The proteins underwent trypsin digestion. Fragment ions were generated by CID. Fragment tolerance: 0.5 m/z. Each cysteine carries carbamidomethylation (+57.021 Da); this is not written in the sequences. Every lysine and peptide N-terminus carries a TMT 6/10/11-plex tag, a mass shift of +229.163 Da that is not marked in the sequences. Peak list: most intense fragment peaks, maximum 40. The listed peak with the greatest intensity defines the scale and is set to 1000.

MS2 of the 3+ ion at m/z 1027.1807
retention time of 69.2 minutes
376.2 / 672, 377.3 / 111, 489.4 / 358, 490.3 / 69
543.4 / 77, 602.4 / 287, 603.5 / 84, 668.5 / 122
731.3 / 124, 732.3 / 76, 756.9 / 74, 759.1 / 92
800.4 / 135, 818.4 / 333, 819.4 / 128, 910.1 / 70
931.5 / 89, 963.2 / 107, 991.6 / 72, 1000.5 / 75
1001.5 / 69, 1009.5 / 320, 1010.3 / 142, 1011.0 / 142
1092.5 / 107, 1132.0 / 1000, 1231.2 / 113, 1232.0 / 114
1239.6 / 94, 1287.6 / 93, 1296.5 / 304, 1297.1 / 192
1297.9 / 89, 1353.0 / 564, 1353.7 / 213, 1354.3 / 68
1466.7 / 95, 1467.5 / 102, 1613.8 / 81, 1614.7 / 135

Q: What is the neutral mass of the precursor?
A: 3078.520 Da; that is (m/z − 1.00728) times 3.

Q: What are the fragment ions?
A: 376.2 -> y1; 489.4 -> y2; 602.4 -> y3; 731.3 -> y4; 818.4 -> y5; 931.5 -> y6; 543.4 -> b3; 963.2 -> b6; 1092.5 -> b7; 668.5 -> b9++; 1011.0 -> b14++; 1132.0 -> b16++; 1239.6 -> b18++; 1296.5 -> b19++; 1353.0 -> b20++; 800.4 -> b5 or y5-H2O; 1466.7 -> y10 or b10; 1613.8 -> y11 or b11; 377.3 -> y1 13C; 490.3 -> y2 13C; 603.5 -> y3 13C; 732.3 -> y4 13C; 819.4 -> y5 13C

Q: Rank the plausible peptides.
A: ELAEQYENEMFDYEQLSELLK
Confidence: 0.99
Lower-ranked matches: none found

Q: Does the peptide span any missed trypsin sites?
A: The peptide contains none.

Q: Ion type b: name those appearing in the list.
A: b3, b6, b7, b9, b14, b16, b18, b19 and b20.